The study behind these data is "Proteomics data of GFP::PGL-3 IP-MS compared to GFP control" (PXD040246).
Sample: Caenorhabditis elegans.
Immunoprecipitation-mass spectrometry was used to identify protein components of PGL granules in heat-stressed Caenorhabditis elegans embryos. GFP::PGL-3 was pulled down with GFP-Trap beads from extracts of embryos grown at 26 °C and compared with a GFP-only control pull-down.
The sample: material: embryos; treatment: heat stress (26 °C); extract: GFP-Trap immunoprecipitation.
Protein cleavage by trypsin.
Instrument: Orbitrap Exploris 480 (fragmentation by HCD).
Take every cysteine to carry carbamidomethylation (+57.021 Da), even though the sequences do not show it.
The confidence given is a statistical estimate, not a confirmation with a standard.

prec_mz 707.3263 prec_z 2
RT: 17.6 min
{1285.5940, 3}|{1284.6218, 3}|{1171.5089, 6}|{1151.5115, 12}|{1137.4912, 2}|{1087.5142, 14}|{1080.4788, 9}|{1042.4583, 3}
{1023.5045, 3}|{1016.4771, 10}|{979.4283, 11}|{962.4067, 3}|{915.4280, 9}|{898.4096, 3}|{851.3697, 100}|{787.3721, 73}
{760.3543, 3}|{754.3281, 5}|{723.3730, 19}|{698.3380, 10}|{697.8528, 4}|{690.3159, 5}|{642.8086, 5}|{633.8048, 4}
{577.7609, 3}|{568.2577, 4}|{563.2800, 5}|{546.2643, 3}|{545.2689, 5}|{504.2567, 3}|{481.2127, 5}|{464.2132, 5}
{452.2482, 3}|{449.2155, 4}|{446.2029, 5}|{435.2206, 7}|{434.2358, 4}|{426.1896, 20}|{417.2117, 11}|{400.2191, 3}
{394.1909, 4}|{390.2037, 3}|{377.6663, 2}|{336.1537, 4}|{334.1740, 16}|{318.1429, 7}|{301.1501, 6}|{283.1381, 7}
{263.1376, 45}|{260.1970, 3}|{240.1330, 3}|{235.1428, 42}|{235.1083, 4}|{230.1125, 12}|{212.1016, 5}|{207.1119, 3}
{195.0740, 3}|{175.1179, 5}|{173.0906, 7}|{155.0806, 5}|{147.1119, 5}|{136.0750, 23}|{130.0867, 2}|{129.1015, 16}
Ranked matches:
#1 VYATQPGEM[Oxidation]M[Oxidation]VR: 0.99
Precursor mass error: -3.4 ppm; Matched intensity: 79%; Residues the ladder does not order: V1-Y2, G7-E8, M9-V11
Identified fragments:
| m/z | ion |
|---|---|
| 136.0750 | Imm-Y |
| 155.0806 | int. PG |
| 173.0906 | int. AT |
| 175.1179 | y1 |
| 207.1119 | int. YA-CO |
| 212.1016 | int. TQ-H2O |
| 230.1125 | int. TQ |
| 235.1083 | int. YA |
| 235.1428 | a2 |
| 263.1376 | b2 |
| 283.1381 | int. QPG |
| 301.1501 | int. ATQ |
| 318.1429 | int. YAT-H2O |
| 334.1740 | b3 |
| 336.1537 | int. YAT |
| 377.6663 | y6²⁺ |
| 394.1909 | y7-CH4SO²⁺ |
| 417.2117 | b4-H2O |
| 426.1896 | y7²⁺ |
| 435.2206 | b4 |
| 464.2132 | int. YATQ |
| 481.2127 | y8-H2O²⁺ |
| 504.2567 | y4-CH4SO |
| 545.2689 | b5-H2O |
| 563.2800 | b5 |
| 568.2577 | y4 |
| 690.3159 | y6-CH4SO |
| 787.3721 | y7-CH4SO |
| 851.3697 | y7 |
| 915.4280 | y8-CH4SO |
| 962.4067 | y8-NH3 |
| 979.4283 | y8 |
| 1016.4771 | y9-CH4SO |
| 1080.4788 | y9 |
| 1087.5142 | y10-CH4SO |
| 1151.5115 | y10 |